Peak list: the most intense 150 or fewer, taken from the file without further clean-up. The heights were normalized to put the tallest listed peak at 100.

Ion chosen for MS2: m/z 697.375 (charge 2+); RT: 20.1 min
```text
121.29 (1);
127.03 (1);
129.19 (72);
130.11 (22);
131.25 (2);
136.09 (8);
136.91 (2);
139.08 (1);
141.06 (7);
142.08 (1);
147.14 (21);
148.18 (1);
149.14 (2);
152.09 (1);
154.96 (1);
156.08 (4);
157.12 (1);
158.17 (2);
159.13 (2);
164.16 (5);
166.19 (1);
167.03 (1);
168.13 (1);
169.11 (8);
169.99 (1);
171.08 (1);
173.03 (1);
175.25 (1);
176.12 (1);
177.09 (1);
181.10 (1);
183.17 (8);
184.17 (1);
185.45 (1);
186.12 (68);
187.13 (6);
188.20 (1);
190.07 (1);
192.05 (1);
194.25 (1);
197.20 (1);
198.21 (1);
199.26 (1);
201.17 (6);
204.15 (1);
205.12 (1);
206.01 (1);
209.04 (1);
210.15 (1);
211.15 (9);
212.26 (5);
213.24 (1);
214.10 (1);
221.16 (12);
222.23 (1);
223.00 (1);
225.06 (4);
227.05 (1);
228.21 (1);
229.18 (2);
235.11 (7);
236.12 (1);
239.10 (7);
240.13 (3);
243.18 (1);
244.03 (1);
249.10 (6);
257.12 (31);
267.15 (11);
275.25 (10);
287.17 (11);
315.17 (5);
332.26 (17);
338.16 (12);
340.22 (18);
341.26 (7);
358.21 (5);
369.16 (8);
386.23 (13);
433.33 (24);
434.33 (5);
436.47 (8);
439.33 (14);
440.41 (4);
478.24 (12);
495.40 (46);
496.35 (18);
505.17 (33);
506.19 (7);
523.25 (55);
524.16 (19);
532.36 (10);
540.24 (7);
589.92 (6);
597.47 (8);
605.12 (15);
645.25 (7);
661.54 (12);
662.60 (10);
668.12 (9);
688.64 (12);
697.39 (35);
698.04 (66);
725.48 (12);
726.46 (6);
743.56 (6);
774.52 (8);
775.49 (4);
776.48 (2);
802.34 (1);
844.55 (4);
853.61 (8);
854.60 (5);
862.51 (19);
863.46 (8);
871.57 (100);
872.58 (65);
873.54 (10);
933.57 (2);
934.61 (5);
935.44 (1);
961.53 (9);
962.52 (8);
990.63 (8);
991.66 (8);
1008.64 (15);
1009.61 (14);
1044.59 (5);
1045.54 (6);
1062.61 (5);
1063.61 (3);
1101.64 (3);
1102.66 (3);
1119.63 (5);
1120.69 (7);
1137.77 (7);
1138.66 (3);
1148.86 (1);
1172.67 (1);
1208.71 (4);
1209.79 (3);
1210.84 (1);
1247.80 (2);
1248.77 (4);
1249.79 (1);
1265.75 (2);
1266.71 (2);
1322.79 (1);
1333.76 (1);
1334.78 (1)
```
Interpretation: ANAEHPIEVTGKK
Est. probability: 99%
Elemental formula: C60H100N18O20; Monoisotopic mass: 1392.7361 Da; Cleavages seen: 11 of 12; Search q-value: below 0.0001; Residues the ladder does not order: A1-N2
Peak assignments: {"147.14": "y1", "275.25": "y2", "332.26": "y3", "433.33": "y4", "532.36": "y5", "661.54": "y6", "774.52": "y7", "871.57": "y8", "436.47": "y8(2+)", "1008.64": "y9", "1137.77": "y10", "1208.71": "y11", "605.12": "y11(2+)", "186.12": "b2", "257.12": "b3", "386.23": "b4", "523.25": "b5", "862.51": "b8", "961.53": "b9", "1062.61": "b10", "1247.80": "b12", "129.19": "y1-18", "315.17": "y3-17", "853.61": "y8-18", "990.63": "y9-18", "991.66": "y9-17", "1120.69": "y10-17", "169.11": "b2-17", "239.10": "b3-18", "369.16": "b4-17", "844.55": "b8-18", "1044.59": "b10-18", "1045.54": "b10-17", "1101.64": "b11-18", "158.17": "a2", "358.21": "a4", "505.17": "b5-18 or y9(2+)", "688.64": "precursor-18(2+)", "434.33": "y4 M+1", "524.16": "b5 M+1", "775.49": "y7 M+1", "863.46": "b8 M+1", "872.58": "y8 M+1", "1063.61": "b10 M+1", "1138.66": "y10 M+1", "1209.79": "y11 M+1"}

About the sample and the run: Material from Mycolicibacterium smegmatis was analysed. The sample: material: whole cells; medium: Middlebrook 7H9; time: mid-exponential phase (OD600 0.8); genotype: wild type. Proteins were proteolysed with trypsin. Data were collected on Orbitrap Fusion. MS2 resolution: low (0.5 m/z tolerance).